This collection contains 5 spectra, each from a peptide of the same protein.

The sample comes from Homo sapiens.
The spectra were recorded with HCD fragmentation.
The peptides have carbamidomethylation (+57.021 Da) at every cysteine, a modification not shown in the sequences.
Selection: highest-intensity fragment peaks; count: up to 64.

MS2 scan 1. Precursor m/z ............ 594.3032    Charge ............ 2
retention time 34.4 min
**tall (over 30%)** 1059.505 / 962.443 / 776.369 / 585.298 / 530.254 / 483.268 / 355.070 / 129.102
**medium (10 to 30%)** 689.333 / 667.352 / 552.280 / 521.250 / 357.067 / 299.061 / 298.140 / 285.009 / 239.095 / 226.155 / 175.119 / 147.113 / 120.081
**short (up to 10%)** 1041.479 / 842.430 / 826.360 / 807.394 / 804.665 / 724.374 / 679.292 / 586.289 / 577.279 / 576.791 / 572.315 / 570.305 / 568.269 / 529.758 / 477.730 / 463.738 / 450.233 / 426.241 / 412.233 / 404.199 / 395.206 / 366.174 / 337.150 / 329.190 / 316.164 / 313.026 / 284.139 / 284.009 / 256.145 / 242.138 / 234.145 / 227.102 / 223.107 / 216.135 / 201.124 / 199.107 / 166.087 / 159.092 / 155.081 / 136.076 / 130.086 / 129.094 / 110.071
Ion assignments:
  147.113 y1 +K
  234.145 y2 +S
  552.280 y5 +GNF
  689.333 y6 +H
  776.369 y7 +S
  962.443 y8 +W
  1059.505 y9 +P
  530.254 y9++
  226.155 b2 +KP
  412.233 b3 +W
  807.394 b7
  404.199 b7++
  477.730 b8++ +F
  1041.479 b9 +S
  521.250 b9++
  129.102 y1-H2O
  130.086 y1-NH3
  216.135 y2-H2O
  395.206 b3-NH3
  585.298 p-H2O++
  256.145 int. PW-CO
  284.139 int. PW
  679.292 int. PWSHGN
  110.071 imm(H)
  120.081 imm(F)
  159.092 imm(W)
Proposed peptide: KPWSHGNFSK, probability 99%

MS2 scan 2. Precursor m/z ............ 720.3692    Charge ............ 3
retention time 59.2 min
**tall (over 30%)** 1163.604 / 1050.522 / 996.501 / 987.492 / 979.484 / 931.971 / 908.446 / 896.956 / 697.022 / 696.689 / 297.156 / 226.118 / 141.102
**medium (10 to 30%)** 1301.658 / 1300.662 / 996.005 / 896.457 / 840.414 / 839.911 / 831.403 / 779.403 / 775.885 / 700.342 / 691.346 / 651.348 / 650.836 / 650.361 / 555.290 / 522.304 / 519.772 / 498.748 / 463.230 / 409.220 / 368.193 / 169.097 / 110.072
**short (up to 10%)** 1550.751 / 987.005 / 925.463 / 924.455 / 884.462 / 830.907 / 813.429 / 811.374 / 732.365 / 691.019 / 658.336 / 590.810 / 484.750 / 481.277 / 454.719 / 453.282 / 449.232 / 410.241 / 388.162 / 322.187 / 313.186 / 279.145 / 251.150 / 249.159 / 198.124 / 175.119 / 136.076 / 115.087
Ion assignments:
  175.119 y1 +R
  322.187 y2 +F
  409.220 y3 +S
  522.304 y4 +L
  650.361 y5 +Q
  779.403 y6 +E
  908.446 y7 +E
  979.484 y8 +A
  1050.522 y9 +A
  1163.604 y10 +L
  1300.662 y11 +H
  650.836 y11++
  732.365 y12++ +Y
  1550.751 y13 +S
  775.885 y13++
  839.911 y14++ +Q
  896.457 y15++ +L
  931.971 y16++ +A
  996.005 y17++ +Q
  696.689 y18+++ +P
  169.097 b2 +AP
  297.156 b3 +Q
  368.193 b4 +A
  481.277 b5 +L
  498.748 b9++
  555.290 b10++ +L
  590.810 b11++ +A
  830.907 y14-H2O++
  831.403 y14-NH3++
  987.005 y17-H2O++
  987.492 y17-NH3++
  279.145 b3-H2O
  141.102 a2
  453.282 a5
  198.124 int. PQ-CO
  226.118 int. PQ
  251.150 int. HL
  313.186 int. QAL
  388.162 int. SYH
  410.241 int. PQAL
  110.072 imm(H)
  136.076 imm(Y)
  697.022 y18+++ isotope
  840.414 y14++ isotope
  896.956 y15++ isotope
  996.501 y17++ isotope
  1301.658 y11 isotope
Proposed peptide: APQALQSYHLAAEEQLSFR, probability 99%

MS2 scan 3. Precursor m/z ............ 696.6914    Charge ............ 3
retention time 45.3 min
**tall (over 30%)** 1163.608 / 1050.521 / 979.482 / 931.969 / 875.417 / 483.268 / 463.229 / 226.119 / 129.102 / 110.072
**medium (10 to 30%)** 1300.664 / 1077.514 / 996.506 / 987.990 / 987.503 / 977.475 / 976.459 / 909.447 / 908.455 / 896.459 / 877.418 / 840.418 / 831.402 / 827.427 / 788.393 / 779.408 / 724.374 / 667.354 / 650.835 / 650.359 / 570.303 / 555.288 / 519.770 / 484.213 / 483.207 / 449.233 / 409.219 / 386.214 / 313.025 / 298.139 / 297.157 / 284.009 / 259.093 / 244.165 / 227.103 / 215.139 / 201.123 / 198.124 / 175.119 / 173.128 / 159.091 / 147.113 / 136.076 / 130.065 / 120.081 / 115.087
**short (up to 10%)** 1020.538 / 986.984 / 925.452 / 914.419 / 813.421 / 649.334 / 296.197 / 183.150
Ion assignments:
  175.119 y1 +R
  409.219 y3 +SF
  650.359 y5 +QL
  779.408 y6 +E
  908.455 y7 +E
  979.482 y8 +A
  1050.521 y9 +A
  1163.608 y10 +L
  1300.664 y11 +H
  650.835 y11++
  896.459 y15++
  931.969 y16++ +A
  226.119 b2 +PQ
  297.157 b3 +A
  788.393 b7
  925.452 b8 +H
  463.229 b8++
  519.770 b9++ +L
  555.288 b10++ +A
  840.418 b15++
  986.984 y17-H2O++
  987.503 y17-NH3++
  1020.538 b9-H2O
  831.402 b15-H2O++
  875.417 b16-NH3++
  198.124 a2
  173.128 int. LS-CO
  201.123 int. LS
  259.093 int. EE
  110.072 imm(H)
  120.081 imm(F)
  136.076 imm(Y)
Proposed peptide: PQALQSYHLAAEEQLSFR, probability 99%

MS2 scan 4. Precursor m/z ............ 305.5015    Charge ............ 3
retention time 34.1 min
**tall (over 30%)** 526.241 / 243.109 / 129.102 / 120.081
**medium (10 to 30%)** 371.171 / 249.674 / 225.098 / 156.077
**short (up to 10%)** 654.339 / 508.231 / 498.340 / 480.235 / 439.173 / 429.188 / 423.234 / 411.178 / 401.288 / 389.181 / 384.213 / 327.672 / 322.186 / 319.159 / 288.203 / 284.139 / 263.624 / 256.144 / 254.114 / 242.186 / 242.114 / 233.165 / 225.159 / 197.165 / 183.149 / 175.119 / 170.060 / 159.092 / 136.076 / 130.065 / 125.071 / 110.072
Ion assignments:
  156.077 y1 +H
  243.109 y2 +S
  429.188 y3 +W
  526.241 y4 +P
  263.624 y4++
  654.339 y5 +K
  327.672 y5++
  384.213 y6++ +L
  225.098 y2-H2O
  411.178 y3-H2O
  508.231 y4-H2O
  319.159 y5-NH3++
  233.165 a2
  242.186 int. LK
  256.144 int. PW-CO
  284.139 int. PW
  371.171 int. PWS
  110.072 imm(H)
  120.081 imm(F)
  159.092 imm(W)
Proposed peptide: FLKPWSH, probability 99%

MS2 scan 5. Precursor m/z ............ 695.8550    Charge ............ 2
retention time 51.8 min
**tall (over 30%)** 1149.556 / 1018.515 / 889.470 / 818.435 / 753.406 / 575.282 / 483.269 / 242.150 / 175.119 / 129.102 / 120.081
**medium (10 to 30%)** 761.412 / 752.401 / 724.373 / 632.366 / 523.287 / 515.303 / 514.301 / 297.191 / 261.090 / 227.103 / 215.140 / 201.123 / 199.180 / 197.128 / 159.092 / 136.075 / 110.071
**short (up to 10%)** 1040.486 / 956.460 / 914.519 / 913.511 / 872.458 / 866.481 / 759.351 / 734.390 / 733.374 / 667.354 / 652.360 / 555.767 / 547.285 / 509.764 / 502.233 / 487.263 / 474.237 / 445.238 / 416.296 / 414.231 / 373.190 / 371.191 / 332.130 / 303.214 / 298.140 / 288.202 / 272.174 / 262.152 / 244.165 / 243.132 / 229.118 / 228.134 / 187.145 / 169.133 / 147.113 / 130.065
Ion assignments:
  175.119 y1 +R
  303.214 y2 +K
  416.296 y3 +L
  632.366 y5 +SE
  761.412 y6 +E
  818.435 y7 +G
  889.470 y8 +A
  445.238 y8++
  1018.515 y9 +E
  509.764 y9++
  1149.556 y10 +M
  575.282 y10++
  242.150 b3 +AGL
  373.190 b4 +M
  502.233 b5 +E
  872.458 y8-NH3
  474.237 a5
  215.140 int. EL-CO
  243.132 int. EL
  261.090 int. ME
  332.130 int. MEA
Proposed peptide: AGLMEAGESELKR, probability 99%

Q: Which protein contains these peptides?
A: T-cell surface glycoprotein CD1e, membrane-associated (CD1E, P15812).

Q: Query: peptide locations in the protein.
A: APQALQSYHLAAEEQLSFR (20-38), PQALQSYHLAAEEQLSFR (21-38), FLKPWSH (76-82), KPWSHGNFSK (78-87), AGLMEAGESELKR (195-207).

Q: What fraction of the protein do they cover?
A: covered=44; length=388 residues; coverage=11%